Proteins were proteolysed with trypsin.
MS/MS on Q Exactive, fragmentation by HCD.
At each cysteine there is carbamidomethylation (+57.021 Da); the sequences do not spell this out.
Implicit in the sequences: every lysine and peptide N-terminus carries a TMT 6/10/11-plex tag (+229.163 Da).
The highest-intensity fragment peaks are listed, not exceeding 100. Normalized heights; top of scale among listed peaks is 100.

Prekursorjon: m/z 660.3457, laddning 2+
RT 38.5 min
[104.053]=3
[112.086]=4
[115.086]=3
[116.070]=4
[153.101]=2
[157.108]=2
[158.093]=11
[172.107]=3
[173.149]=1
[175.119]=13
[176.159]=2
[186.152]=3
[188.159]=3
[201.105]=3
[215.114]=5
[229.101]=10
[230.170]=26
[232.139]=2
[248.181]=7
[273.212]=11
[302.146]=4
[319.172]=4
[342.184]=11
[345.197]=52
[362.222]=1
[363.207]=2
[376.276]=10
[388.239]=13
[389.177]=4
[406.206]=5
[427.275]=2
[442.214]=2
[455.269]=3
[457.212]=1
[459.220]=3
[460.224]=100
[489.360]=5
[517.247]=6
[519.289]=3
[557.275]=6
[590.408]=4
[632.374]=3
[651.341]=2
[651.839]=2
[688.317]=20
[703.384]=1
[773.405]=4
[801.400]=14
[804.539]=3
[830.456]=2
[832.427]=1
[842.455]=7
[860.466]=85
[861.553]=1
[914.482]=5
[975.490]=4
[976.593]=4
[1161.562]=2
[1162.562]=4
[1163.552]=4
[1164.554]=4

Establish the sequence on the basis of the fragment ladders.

Since the precursor at m/z 660.3457 has charge 2+, its neutral mass is 1318.677 Da.

y-ion ladder, read starting at the C-terminus, from H2O plus a proton (19.018):
y1 175.119: +156.101 = R
y2 232.139: +57.020 = G
y3 319.172: +87.033 = S
y4 406.206: +87.034 = S
y5 519.289: +113.083 = L/I
y6 632.374: +113.085 = L/I
y8 860.466: +228.092 = a gap (could be D + L/I, or E + V, or M + P, or N + N, in either order)
y9 975.490: +115.024 = D
Last y ion to MH+: 344.19 = D with the terminal +229.16

b series | from N-terminus | start H+ (1.007):
b1 345.197: +344.190 = D with the terminal +229.16
b2 460.224: +115.027 = D
b3 557.275: +97.051 = P
b4 688.317: +131.042 = M
b5 801.400: +113.083 = L/I
b6 914.482: +113.082 = L/I

DDPMLLSSGR, calculated mass 1318.675 Da, is the peptide that was matched. The steps do not tell L from I, so the letters chosen there are not shown by the ladders.

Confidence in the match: high
Assignments:
460.224 b(2)
860.466 y(8)
345.197 b(1)
230.170 whole tag
688.317 b(4)
801.400 b(5)
175.119 y(1)
158.093 y(1)-NH3
342.184 PML internal
229.101 PM internal
842.455 y(8)-H2O
557.275 b(3)
215.114 y(2)-NH3
914.482 b(6)
406.206 y(4)
975.490 y(9)
773.405 a(5)
112.086 immonium R-NH3
302.146 y(3)-NH3
319.172 y(3)
389.177 y(4)-NH3
455.269 PMLL internal
519.289 y(5)
201.105 PM-CO internal
632.374 y(6)
104.053 immonium M
232.139 y(2)
651.839 p-H2O²⁺+i
651.341 p-H2O²⁺
442.214 b(2)-H2O
157.108 y(1)-H2O
457.212 DPML internal